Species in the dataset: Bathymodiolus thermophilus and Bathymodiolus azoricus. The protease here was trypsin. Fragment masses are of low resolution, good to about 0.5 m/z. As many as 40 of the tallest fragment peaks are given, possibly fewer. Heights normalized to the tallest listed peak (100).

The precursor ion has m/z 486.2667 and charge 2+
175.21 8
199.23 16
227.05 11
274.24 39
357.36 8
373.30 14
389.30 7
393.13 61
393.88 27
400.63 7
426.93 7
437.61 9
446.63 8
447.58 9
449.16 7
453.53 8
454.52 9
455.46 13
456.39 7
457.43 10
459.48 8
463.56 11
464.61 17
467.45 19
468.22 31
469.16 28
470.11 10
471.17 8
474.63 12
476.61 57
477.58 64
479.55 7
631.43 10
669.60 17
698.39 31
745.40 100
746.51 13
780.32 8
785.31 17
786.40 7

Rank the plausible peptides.
* LINNQDVR (99%)

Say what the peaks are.
175.21 is y1; 199.23 is a2; 274.24 is y2; 373.30 is y6(2+); 389.30 is y3; 477.58 is p-H2O(2+); 631.43 is y5; 698.39 is b6; 745.40 is y6; 746.51 is y6 iso1; 780.32 is b7-NH3